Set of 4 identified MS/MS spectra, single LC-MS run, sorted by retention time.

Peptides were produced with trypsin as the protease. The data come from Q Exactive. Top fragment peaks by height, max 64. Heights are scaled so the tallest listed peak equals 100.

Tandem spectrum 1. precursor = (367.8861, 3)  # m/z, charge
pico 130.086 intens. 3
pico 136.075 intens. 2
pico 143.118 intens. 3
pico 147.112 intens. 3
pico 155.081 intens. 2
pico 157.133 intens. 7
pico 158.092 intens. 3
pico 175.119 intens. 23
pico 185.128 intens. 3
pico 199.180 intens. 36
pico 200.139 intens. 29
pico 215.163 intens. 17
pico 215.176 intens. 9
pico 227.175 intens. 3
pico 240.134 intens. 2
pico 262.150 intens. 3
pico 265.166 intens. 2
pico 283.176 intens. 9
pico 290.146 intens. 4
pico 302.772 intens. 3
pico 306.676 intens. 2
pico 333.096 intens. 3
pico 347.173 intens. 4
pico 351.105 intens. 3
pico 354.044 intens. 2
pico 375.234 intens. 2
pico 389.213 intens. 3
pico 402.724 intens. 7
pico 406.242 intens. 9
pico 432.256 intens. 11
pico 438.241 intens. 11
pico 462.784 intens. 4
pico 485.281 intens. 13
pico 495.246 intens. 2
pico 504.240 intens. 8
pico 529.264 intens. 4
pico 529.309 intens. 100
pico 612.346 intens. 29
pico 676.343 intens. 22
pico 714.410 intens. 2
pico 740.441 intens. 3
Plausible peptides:
- LIAKM[Oxidation]PGLSR: 0.99
Modifications: oxidation on M5; Calculated mass: 1100.6376 Da; Error: -1.0 ppm; Order not shown by the fragments: none
Annotation:
pico 130.086 intens. 3 <?>
pico 136.075 intens. 2 <?>
pico 143.118 intens. 3 <?>
pico 147.112 intens. 3 <?>
pico 155.081 intens. 2 <internal PG>
pico 157.133 intens. 7 <internal IA-CO>
pico 158.092 intens. 3 <y1-NH3>
pico 175.119 intens. 23 <y1>
pico 185.128 intens. 3 <internal IA>
pico 199.180 intens. 36 <a2>
pico 200.139 intens. 29 <internal AK>
pico 215.163 intens. 17 <?>
pico 215.176 intens. 9 <?>
pico 227.175 intens. 3 <b2>
pico 240.134 intens. 2 <?>
pico 262.150 intens. 3 <y2>
pico 265.166 intens. 2 <?>
pico 283.176 intens. 9 <?>
pico 290.146 intens. 4 <?>
pico 302.772 intens. 3 <?>
pico 306.676 intens. 2 <?>
pico 333.096 intens. 3 <?>
pico 347.173 intens. 4 <internal AKM[Oxidation]>
pico 351.105 intens. 3 <?>
pico 354.044 intens. 2 <?>
pico 375.234 intens. 2 <y3>
pico 389.213 intens. 3 <?>
pico 402.724 intens. 7 <y7^2+>
pico 406.242 intens. 9 <y8-CH4SO^2+>
pico 432.256 intens. 11 <y4>
pico 438.241 intens. 11 <y8^2+>
pico 462.784 intens. 4 <?>
pico 485.281 intens. 13 <?>
pico 495.246 intens. 2 <?>
pico 504.240 intens. 8 <?>
pico 529.264 intens. 4 <?>
pico 529.309 intens. 100 <y5>
pico 612.346 intens. 29 <y6-CH4SO>
pico 676.343 intens. 22 <y6>
pico 714.410 intens. 2 <?>
pico 740.441 intens. 3 <y7-CH4SO>

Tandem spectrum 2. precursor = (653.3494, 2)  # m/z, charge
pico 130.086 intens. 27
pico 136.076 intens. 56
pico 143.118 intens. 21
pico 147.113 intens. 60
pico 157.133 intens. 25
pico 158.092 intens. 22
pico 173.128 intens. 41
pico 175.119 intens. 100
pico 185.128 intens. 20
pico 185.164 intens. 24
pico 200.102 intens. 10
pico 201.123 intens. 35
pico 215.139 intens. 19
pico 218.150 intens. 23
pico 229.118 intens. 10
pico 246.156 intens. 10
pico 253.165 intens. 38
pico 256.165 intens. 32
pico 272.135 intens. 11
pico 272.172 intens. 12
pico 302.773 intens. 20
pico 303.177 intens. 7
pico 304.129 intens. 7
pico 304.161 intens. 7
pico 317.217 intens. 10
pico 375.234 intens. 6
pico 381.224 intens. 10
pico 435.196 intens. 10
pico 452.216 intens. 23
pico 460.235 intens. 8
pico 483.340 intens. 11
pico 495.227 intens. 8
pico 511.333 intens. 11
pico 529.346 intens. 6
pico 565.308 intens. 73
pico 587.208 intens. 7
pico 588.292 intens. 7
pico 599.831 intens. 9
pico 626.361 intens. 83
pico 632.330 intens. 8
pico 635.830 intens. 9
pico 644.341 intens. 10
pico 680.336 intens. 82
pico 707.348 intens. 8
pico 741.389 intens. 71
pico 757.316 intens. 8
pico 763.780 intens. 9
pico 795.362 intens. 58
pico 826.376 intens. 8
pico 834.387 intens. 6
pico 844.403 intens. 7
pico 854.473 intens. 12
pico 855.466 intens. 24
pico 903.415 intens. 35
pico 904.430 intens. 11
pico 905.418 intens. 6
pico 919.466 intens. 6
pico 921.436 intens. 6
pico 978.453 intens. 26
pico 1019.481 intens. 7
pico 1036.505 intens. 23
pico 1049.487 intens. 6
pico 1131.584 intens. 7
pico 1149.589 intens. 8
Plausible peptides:
- LRQIDDIYGGR: 0.99
Modifications: none; Calculated mass: 1304.6837 Da; Error: +0.4 ppm; Order not shown by the fragments: L1-R2, Q3-I4, Y8-G10
Annotation:
pico 130.086 intens. 27 <?>
pico 136.076 intens. 56 <immonium Y>
pico 143.118 intens. 21 <?>
pico 147.113 intens. 60 <?>
pico 157.133 intens. 25 <?>
pico 158.092 intens. 22 <y1-NH3>
pico 173.128 intens. 41 <?>
pico 175.119 intens. 100 <y1>
pico 185.128 intens. 20 <?>
pico 185.164 intens. 24 <?>
pico 200.102 intens. 10 <?>
pico 201.123 intens. 35 <internal ID-CO>
pico 215.139 intens. 19 <?>
pico 218.150 intens. 23 <?>
pico 229.118 intens. 10 <internal ID>
pico 246.156 intens. 10 <?>
pico 253.165 intens. 38 <b2-NH3>
pico 256.165 intens. 32 <?>
pico 272.135 intens. 11 <y3-NH3>
pico 272.172 intens. 12 <?>
pico 302.773 intens. 20 <?>
pico 303.177 intens. 7 <?>
pico 304.129 intens. 7 <?>
pico 304.161 intens. 7 <?>
pico 317.217 intens. 10 <?>
pico 375.234 intens. 6 <?>
pico 381.224 intens. 10 <b3-NH3>
pico 435.196 intens. 10 <y4-NH3>
pico 452.216 intens. 23 <?>
pico 460.235 intens. 8 <?>
pico 483.340 intens. 11 <a4>
pico 495.227 intens. 8 <?>
pico 511.333 intens. 11 <b4>
pico 529.346 intens. 6 <?>
pico 565.308 intens. 73 <y5>
pico 587.208 intens. 7 <?>
pico 588.292 intens. 7 <y10-NH3^2+>
pico 599.831 intens. 9 <?>
pico 626.361 intens. 83 <b5>
pico 632.330 intens. 8 <?>
pico 635.830 intens. 9 <?>
pico 644.341 intens. 10 <p-H2O^2+>
pico 680.336 intens. 82 <y6>
pico 707.348 intens. 8 <?>
pico 741.389 intens. 71 <b6>
pico 757.316 intens. 8 <?>
pico 763.780 intens. 9 <?>
pico 795.362 intens. 58 <y7>
pico 826.376 intens. 8 <?>
pico 834.387 intens. 6 <?>
pico 844.403 intens. 7 <?>
pico 854.473 intens. 12 <b7>
pico 855.466 intens. 24 <?>
pico 903.415 intens. 35 <?>
pico 904.430 intens. 11 <?>
pico 905.418 intens. 6 <?>
pico 919.466 intens. 6 <?>
pico 921.436 intens. 6 <?>
pico 978.453 intens. 26 <?>
pico 1019.481 intens. 7 <y9-NH3>
pico 1036.505 intens. 23 <y9>
pico 1049.487 intens. 6 <?>
pico 1131.584 intens. 7 <b10>
pico 1149.589 intens. 8 <?>

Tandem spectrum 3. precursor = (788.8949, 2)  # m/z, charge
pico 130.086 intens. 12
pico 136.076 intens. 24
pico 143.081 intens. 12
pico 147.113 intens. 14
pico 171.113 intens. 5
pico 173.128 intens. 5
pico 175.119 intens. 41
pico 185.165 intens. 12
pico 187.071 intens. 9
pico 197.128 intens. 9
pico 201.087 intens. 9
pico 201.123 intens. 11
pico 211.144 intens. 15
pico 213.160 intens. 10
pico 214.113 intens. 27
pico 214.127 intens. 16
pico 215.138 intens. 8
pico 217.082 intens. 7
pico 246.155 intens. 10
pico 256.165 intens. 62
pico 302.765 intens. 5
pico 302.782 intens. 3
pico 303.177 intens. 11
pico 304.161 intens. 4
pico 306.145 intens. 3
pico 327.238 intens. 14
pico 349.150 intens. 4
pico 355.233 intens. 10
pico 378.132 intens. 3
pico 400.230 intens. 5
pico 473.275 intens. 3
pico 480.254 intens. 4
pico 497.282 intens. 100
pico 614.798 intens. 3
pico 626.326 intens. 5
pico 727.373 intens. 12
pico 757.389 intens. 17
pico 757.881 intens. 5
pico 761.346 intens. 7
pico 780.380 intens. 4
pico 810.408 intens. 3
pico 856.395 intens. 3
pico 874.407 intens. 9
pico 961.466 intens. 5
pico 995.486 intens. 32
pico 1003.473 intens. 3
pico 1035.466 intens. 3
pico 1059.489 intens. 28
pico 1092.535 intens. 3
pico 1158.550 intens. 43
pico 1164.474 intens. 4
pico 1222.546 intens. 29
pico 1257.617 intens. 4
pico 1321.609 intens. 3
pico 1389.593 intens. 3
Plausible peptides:
- AALVYGQM[Oxidation]TEPPGAR: 0.99
Modifications: oxidation on M8; Calculated mass: 1575.7715 Da; Error: +2.4 ppm; Order not shown by the fragments: G6-Q7
Annotation:
pico 130.086 intens. 12 <?>
pico 136.076 intens. 24 <immonium Y>
pico 143.081 intens. 12 <b2>
pico 147.113 intens. 14 <?>
pico 171.113 intens. 5 <?>
pico 173.128 intens. 5 <?>
pico 175.119 intens. 41 <y1>
pico 185.165 intens. 12 <internal LV-CO>
pico 187.071 intens. 9 <?>
pico 197.128 intens. 9 <?>
pico 201.087 intens. 9 <?>
pico 201.123 intens. 11 <?>
pico 211.144 intens. 15 <?>
pico 213.160 intens. 10 <internal LV>
pico 214.113 intens. 27 <?>
pico 214.127 intens. 16 <?>
pico 215.138 intens. 8 <?>
pico 217.082 intens. 7 <?>
pico 246.155 intens. 10 <y2>
pico 256.165 intens. 62 <b3>
pico 302.765 intens. 5 <?>
pico 302.782 intens. 3 <?>
pico 303.177 intens. 11 <y3>
pico 304.161 intens. 4 <?>
pico 306.145 intens. 3 <?>
pico 327.238 intens. 14 <a4>
pico 349.150 intens. 4 <internal YGQ>
pico 355.233 intens. 10 <b4>
pico 378.132 intens. 3 <internal M[Oxidation]TE>
pico 400.230 intens. 5 <y4>
pico 473.275 intens. 3 <?>
pico 480.254 intens. 4 <y5-NH3>
pico 497.282 intens. 100 <y5>
pico 614.798 intens. 3 <?>
pico 626.326 intens. 5 <y6>
pico 727.373 intens. 12 <y7>
pico 757.389 intens. 17 <?>
pico 757.881 intens. 5 <?>
pico 761.346 intens. 7 <?>
pico 780.380 intens. 4 <p-NH3^2+>
pico 810.408 intens. 3 <y8-CH4SO>
pico 856.395 intens. 3 <y8-H2O>
pico 874.407 intens. 9 <y8>
pico 961.466 intens. 5 <?>
pico 995.486 intens. 32 <y10-CH4SO>
pico 1003.473 intens. 3 <?>
pico 1035.466 intens. 3 <?>
pico 1059.489 intens. 28 <y10>
pico 1092.535 intens. 3 <?>
pico 1158.550 intens. 43 <y11-CH4SO>
pico 1164.474 intens. 4 <?>
pico 1222.546 intens. 29 <y11>
pico 1257.617 intens. 4 <y12-CH4SO>
pico 1321.609 intens. 3 <y12>
pico 1389.593 intens. 3 <?>

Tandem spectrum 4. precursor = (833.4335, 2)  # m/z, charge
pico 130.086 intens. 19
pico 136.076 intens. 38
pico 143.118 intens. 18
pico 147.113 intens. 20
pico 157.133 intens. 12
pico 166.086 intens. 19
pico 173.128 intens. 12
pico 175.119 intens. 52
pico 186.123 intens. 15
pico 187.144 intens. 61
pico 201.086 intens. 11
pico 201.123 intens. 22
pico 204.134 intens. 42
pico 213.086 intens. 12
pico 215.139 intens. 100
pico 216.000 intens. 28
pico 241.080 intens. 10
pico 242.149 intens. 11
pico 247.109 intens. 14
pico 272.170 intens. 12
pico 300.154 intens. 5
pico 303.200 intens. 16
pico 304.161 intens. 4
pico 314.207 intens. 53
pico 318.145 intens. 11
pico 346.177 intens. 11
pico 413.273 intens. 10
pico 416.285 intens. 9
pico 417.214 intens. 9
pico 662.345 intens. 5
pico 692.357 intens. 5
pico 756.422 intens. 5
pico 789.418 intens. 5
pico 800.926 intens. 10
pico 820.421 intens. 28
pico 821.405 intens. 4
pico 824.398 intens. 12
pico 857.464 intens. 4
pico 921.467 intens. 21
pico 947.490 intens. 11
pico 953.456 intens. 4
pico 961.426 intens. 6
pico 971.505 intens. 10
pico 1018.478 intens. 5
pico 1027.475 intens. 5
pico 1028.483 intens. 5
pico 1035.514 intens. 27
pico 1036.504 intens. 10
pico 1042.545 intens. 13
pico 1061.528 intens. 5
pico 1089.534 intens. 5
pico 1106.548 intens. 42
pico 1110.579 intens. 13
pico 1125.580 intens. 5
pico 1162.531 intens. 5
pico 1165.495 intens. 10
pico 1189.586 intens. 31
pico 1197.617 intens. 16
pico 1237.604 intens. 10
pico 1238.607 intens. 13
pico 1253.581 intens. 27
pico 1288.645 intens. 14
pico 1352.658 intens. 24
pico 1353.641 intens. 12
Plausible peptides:
- TLVVM[Oxidation]ANTGAM[Oxidation]ELVGK: 0.99
Modifications: oxidation on M5 and oxidation on M11; Calculated mass: 1664.8477 Da; Error: +2.8 ppm; Order not shown by the fragments: T1-L2, G9-A10, M11-E12
Annotation:
pico 130.086 intens. 19 <y1-NH3>
pico 136.076 intens. 38 <?>
pico 143.118 intens. 18 <?>
pico 147.113 intens. 20 <y1>
pico 157.133 intens. 12 <?>
pico 166.086 intens. 19 <?>
pico 173.128 intens. 12 <?>
pico 175.119 intens. 52 <?>
pico 186.123 intens. 15 <y2-H2O>
pico 187.144 intens. 61 <a2>
pico 201.086 intens. 11 <?>
pico 201.123 intens. 22 <?>
pico 204.134 intens. 42 <y2>
pico 213.086 intens. 12 <?>
pico 215.139 intens. 100 <b2>
pico 216.000 intens. 28 <?>
pico 241.080 intens. 10 <?>
pico 242.149 intens. 11 <?>
pico 247.109 intens. 14 <internal VM[Oxidation]>
pico 272.170 intens. 12 <?>
pico 300.154 intens. 5 <?>
pico 303.200 intens. 16 <y3>
pico 304.161 intens. 4 <?>
pico 314.207 intens. 53 <b3>
pico 318.145 intens. 11 <internal VM[Oxidation]A>
pico 346.177 intens. 11 <internal VVM[Oxidation]>
pico 413.273 intens. 10 <b4>
pico 416.285 intens. 9 <y4>
pico 417.214 intens. 9 <internal VVM[Oxidation]A>
pico 662.345 intens. 5 <?>
pico 692.357 intens. 5 <y6>
pico 756.422 intens. 5 <y8-CH4SO>
pico 789.418 intens. 5 <?>
pico 800.926 intens. 10 <?>
pico 820.421 intens. 28 <y8>
pico 821.405 intens. 4 <?>
pico 824.398 intens. 12 <?>
pico 857.464 intens. 4 <y9-CH4SO>
pico 921.467 intens. 21 <y9>
pico 947.490 intens. 11 <?>
pico 953.456 intens. 4 <?>
pico 961.426 intens. 6 <?>
pico 971.505 intens. 10 <?>
pico 1018.478 intens. 5 <y10-NH3>
pico 1027.475 intens. 5 <?>
pico 1028.483 intens. 5 <?>
pico 1035.514 intens. 27 <y10>
pico 1036.504 intens. 10 <?>
pico 1042.545 intens. 13 <y11-CH4SO>
pico 1061.528 intens. 5 <?>
pico 1089.534 intens. 5 <y11-NH3>
pico 1106.548 intens. 42 <y11>
pico 1110.579 intens. 13 <?>
pico 1125.580 intens. 5 <?>
pico 1162.531 intens. 5 <?>
pico 1165.495 intens. 10 <?>
pico 1189.586 intens. 31 <y12-CH4SO>
pico 1197.617 intens. 16 <?>
pico 1237.604 intens. 10 <?>
pico 1238.607 intens. 13 <?>
pico 1253.581 intens. 27 <y12>
pico 1288.645 intens. 14 <y13-CH4SO>
pico 1352.658 intens. 24 <y13>
pico 1353.641 intens. 12 <?>